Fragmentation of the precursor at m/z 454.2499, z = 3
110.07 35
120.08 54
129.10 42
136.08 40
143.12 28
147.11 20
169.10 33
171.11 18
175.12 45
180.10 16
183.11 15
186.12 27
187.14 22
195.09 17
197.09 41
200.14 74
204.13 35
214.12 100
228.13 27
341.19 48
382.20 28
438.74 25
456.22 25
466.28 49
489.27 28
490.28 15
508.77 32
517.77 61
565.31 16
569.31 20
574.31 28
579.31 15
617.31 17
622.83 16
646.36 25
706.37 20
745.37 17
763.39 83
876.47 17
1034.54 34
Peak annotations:
147.11: y1+
204.13: y2+
341.19: y3+
456.22: y4+
569.31: y5+
706.37: y6+
763.39: y7+
382.20: y7++
876.47: y8+
438.74: y8++
1034.54: y10+
517.77: y10++
574.31: y11++
214.12: b2+
129.10: y1-H2O+
745.37: y7-H2O+
508.77: y10-H2O++
565.31: y11-H2O++
622.83: y12-NH3++
197.09: b2-NH3+
186.12: a2+
143.12: int. IG-CO
171.11: int. IG
195.09: int. GH
200.14: int. NI-CO
228.13: int. NI
110.07: imm. H
ID: VNIGTIGHIDHGK (high)
Bonds covered: 10 of 12
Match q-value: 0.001
Source protein: Elongation factor Tu (tuf, Q0RRS3)
Location: 13-25
Taxon: Frankia alni
Peptide ends: one end was not made by the enzyme
Order taken from the database: V1-N2, G4-T5

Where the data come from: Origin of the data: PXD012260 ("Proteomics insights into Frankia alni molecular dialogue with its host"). Sampled organism(s): Frankia alni ACN14a. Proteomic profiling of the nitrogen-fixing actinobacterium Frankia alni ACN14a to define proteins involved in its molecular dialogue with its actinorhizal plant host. Conditions of this sample: strain: ACN14a. Protease for the digest: trypsin. Data were collected on Q Exactive.